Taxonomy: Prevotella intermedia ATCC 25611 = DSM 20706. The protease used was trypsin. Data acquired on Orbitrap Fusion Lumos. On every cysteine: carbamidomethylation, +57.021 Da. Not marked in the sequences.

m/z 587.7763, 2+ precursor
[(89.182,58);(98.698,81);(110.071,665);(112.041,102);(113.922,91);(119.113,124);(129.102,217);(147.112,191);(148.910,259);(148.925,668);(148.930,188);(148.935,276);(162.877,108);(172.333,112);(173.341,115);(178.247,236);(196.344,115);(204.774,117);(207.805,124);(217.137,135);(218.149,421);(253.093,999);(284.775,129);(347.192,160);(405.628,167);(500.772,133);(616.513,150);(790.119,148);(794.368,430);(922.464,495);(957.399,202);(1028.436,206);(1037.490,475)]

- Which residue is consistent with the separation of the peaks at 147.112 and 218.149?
  The gap amounts to 71.037; the matching residue is alanine (A) at residue mass 71.037.

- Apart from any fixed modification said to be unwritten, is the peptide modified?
  No, there is none to report.

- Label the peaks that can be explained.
  110.07 imm H
129.10 y1-H2O
147.11 y1
218.15 y2
253.09 b2
347.19 y3
794.37 y8
922.46 y9
957.40 b9
1028.44 b10
1037.49 y10

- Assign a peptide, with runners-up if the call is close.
  HDKGFGGEEAK
Posterior probability: 0.99

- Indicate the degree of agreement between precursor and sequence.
  The calculated value is m/z 587.7780, and the resulting error is -2.9 ppm.

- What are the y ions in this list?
  y1, y2, y3, y8, y9 and y10.

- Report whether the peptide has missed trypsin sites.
  1, after K3.

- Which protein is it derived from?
  Elongation factor Tu (tuf, A0A2G9IHV0), residues 37 to 47.